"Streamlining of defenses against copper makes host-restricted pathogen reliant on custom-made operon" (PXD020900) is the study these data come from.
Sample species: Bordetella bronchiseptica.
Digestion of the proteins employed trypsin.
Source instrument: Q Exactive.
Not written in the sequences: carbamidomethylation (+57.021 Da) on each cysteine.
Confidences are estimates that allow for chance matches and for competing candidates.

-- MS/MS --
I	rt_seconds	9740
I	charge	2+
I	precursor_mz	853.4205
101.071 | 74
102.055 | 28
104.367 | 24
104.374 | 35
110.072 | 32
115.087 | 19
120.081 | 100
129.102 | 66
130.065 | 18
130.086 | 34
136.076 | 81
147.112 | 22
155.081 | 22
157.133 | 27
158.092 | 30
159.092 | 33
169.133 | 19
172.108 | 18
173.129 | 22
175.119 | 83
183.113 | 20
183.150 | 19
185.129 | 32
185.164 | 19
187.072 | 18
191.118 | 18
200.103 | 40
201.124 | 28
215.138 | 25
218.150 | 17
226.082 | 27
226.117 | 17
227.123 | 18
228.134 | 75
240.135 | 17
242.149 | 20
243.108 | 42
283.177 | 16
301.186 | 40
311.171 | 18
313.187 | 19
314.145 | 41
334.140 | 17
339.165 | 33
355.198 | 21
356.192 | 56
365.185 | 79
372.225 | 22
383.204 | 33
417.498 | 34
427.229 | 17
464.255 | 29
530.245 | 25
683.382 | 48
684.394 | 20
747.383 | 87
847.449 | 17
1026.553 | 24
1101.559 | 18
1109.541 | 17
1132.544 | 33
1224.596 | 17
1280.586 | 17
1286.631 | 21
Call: INQAFDAAQPWVM[Oxidation]AK 99%
Formula: C77H116N20O22S
Error: -1.7 ppm
Share of listed intensity explained: 48%
Bonds covered: 9 of 14
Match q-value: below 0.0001
Protein's organism: Bordetella bronchiseptica
Measured neutral mass: 1704.826 Da
Peak labels: y1 at 147.112 | y2 at 218.150 | y3 at 365.185 | y4 at 464.255 | y6 at 747.383 | y10 at 1132.544 | b2 at 228.134 | b3 at 356.192 | b4 at 427.229 | y1-H2O at 129.102 | y1-NH3 at 130.086 | y2-NH3 at 201.124 | y3-CH4SO at 301.186 | y6-CH4SO at 683.382 | b3-NH3 at 339.165 | internal NQA at 314.145 | internal AFD at 334.140 | internal PWV at 383.204 | internal PWVM[Oxidation] at 530.245 | imm. Q at 101.071 | imm. F at 120.081 | imm. W at 159.092